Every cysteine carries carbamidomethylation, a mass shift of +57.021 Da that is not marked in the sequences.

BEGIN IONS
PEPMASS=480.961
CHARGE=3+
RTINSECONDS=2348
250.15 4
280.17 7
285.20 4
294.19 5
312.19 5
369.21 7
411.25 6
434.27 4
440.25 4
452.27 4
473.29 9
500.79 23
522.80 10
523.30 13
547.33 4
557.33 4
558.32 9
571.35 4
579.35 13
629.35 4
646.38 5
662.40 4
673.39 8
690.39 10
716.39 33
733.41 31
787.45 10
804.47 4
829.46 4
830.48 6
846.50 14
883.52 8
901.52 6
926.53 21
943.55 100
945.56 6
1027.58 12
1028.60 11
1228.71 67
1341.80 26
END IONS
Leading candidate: VLALTPISAFRPR - 0.99
PTMs: none
Monoisotopic mass: 1439.8613 Da
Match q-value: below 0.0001
Source protein: NAD kinase (nadK, P58056)
Organism: Caulobacter vibrioides
Neutral mass: 1439.861 Da
Stretches of unproven order: A9-R13
Peak labels:
ion	m/z
y5	646.38
y6	733.41
y7	846.50
y8	943.55
y9++	522.80
y10++	579.35
y11	1228.71
y12	1341.80
y3-NH3	411.25
y4-NH3	558.32
y5-NH3	629.35
y6-NH3	716.39
y7-NH3	829.46
y8-NH3	926.53
y9-NH3	1027.58
y12-H2O++	662.40
internal PISA	369.21
y9++ isotope	523.30

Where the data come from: The sample was sourced from Caulobacter vibrioides NA1000. Experimental condition: strain: NA1000; material: whole cells. The enzyme used for digestion was trypsin. The spectra were recorded on timsTOF Pro.